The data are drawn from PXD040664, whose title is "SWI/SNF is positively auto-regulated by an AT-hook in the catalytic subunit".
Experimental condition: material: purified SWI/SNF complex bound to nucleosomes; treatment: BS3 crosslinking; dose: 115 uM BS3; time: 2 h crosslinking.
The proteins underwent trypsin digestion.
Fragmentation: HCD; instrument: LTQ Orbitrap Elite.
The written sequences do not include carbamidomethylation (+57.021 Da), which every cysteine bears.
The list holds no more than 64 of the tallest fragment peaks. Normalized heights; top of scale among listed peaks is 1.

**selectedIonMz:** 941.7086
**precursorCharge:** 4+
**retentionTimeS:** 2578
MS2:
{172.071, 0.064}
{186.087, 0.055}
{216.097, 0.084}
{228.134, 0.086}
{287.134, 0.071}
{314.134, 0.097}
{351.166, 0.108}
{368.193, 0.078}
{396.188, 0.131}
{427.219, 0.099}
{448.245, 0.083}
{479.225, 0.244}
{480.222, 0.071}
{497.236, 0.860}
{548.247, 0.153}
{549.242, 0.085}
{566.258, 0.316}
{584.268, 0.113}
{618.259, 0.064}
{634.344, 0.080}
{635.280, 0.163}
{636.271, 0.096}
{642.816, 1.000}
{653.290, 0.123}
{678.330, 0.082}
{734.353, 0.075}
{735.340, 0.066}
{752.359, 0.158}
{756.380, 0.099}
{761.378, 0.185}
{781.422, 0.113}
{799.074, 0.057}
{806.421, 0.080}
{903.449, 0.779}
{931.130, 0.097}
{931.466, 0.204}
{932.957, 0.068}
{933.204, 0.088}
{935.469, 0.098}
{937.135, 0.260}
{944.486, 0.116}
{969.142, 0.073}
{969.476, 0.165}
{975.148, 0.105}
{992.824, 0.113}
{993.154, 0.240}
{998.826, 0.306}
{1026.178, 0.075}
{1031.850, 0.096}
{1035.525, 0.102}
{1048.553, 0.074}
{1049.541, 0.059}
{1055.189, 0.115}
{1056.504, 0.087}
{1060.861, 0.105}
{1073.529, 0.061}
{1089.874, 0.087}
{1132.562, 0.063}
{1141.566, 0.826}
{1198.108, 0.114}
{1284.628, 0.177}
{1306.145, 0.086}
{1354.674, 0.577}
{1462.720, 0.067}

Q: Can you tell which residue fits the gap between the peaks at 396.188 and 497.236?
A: Measured gap 101.048 versus residue mass 101.048: a match to threonine (T).

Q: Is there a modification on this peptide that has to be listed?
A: Yes, list cyclisation to pyroglutamate on the N-terminus.

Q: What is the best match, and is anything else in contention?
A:
  [Gln->pyro-Glu]-QLGNTSSVANTPSEIPDAHKAEQEDIIEKTESVDK, almost certain, 99%

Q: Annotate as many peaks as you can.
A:
497.236 → b5+
1141.566 → y20++
903.449 → y24+++
1354.674 → y24++
566.258 → b6-H2O+
998.826 → y27+++
937.135 → y25+++
479.225 → b5-H2O+
931.466 → y16++
761.378 → y20+++
752.359 → b8-H2O+
396.188 → b4+
653.290 → b7-H2O+
1198.108 → y21++
584.268 → b6+
1060.861 → y29+++
975.148 → y26+++
1035.525 → y18++
427.219 → internal PSEI
935.469 → y8+
314.134 → internal PSE
1031.850 → y28+++
1056.504 → b11+
1089.874 → y30+++
1306.145 → y23++
216.097 → internal NT
448.245 → y4+
678.330 → y6+
806.421 → y7+
368.193 → a4+
1048.553 → y9+
287.134 → internal ANT
172.071 → internal GN
1132.562 → y20-H2O++
799.074 → y21+++
186.087 → internal AN

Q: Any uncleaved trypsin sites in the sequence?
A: Missed after K20 and K29; count 2.